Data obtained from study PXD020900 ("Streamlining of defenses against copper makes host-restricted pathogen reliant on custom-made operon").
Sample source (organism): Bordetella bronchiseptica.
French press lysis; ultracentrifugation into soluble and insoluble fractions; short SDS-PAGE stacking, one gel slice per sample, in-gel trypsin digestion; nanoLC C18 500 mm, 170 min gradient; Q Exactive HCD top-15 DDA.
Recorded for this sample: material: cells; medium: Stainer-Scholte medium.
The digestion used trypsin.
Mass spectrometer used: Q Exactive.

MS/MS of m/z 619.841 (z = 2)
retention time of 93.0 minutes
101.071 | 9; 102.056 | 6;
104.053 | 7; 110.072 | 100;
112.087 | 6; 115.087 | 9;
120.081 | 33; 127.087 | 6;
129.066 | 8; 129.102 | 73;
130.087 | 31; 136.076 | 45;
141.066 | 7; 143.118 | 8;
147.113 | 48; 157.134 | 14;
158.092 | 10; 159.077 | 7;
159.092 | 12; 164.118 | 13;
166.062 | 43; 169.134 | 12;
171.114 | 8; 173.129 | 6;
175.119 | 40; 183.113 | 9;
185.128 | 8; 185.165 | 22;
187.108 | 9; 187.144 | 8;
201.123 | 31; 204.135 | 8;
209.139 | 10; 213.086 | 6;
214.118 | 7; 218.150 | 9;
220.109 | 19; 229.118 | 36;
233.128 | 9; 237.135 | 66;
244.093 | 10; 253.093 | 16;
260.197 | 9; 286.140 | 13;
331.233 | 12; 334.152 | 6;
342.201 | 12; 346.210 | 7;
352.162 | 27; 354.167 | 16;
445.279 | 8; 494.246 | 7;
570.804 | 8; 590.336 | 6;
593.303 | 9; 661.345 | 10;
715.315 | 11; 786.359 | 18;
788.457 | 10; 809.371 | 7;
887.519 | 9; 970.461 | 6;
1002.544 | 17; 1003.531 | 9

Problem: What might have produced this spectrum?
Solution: {"VHDVAATVDALK": "99%"}

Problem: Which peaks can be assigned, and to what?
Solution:
- H immonium, 110.072
- y_1-H2O, 129.102
- y_1-NH3, 130.087
- y_1, 147.113
- a_2, 209.139
- b_2, 237.135
- y_2, 260.197
- internal DVA, 286.140
- y_3, 331.233
- b_3-H2O, 334.152
- b_3, 352.162
- b_6, 593.303
- y_8, 788.457
- y_9, 887.519
- y_10, 1002.544

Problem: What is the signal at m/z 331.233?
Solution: At m/z 331.233 the ion is y_3, which denotes the last 3 residues (ALK), charge 1+.

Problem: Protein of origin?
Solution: Dihydropteroate synthase (folP_1, A0ABR4R9C4), residues 257 to 268.

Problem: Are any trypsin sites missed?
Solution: Zero missed sites.

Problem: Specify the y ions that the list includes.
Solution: y1, y2, y3, y8, y9 and y10.